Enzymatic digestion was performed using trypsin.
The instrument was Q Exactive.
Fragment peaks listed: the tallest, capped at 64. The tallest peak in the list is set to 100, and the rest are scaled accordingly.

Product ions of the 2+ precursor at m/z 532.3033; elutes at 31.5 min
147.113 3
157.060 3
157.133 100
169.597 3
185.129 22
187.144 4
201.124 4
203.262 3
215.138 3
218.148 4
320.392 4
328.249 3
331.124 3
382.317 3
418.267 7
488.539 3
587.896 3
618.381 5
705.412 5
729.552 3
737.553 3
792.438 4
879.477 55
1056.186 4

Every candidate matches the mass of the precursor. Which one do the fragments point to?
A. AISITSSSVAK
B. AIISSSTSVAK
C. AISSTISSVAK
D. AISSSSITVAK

AISSSSITVAK, listed as D.

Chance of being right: 0.99
Peak annotations: {"147.113": "y1", "157.133": "a2", "185.129": "b2", "187.144": "int(IT-CO)", "201.124": "y2-NH3", "215.138": "int(IT)", "218.148": "y2", "418.267": "y4", "618.381": "y6", "705.412": "y7", "792.438": "y8", "879.477": "y9"}